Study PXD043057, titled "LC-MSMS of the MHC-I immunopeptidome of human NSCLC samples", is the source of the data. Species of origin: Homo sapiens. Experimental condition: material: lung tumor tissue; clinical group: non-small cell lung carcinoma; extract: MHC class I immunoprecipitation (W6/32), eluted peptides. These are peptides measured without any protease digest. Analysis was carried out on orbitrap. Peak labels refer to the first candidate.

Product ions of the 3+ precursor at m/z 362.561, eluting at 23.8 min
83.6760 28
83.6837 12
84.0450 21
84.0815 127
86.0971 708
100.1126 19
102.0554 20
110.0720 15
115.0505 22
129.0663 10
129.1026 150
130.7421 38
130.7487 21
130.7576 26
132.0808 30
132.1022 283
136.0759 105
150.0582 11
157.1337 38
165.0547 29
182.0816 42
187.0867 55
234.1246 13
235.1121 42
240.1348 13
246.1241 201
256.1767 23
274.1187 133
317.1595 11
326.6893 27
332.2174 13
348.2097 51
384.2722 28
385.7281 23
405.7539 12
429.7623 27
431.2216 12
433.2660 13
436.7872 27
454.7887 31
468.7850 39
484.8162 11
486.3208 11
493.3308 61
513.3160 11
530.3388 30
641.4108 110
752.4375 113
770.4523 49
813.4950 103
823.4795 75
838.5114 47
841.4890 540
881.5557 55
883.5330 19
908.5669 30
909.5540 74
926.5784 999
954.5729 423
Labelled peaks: 132.1022 -> y1 +L, 256.1767 -> b2 +RV, 384.2722 -> b3 +K, 513.3160 -> b4 +E, 641.4108 -> b5 +K, 770.4523 -> b6 +E, 385.7281 -> b6²⁺, 841.4890 -> b7 +A, 954.5729 -> b8 +I, 752.4375 -> b6-H2O, 823.4795 -> b7-H2O, 468.7850 -> b8-H2O²⁺, 813.4950 -> a7, 926.5784 -> a8, 84.0450 -> imm. E-H2O, 84.0815 -> imm. K-NH3, 86.0971 -> imm. L/I, 102.0554 -> imm. E
ID: RVKEKEAIL
Conf.: 0.99
Other possibilities: -
Share of listed intensity explained: 70%; Backbone bonds with an ion: 7 of 8; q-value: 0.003; From protein: Septin-10 (SEPTIN10, Q9P0V9)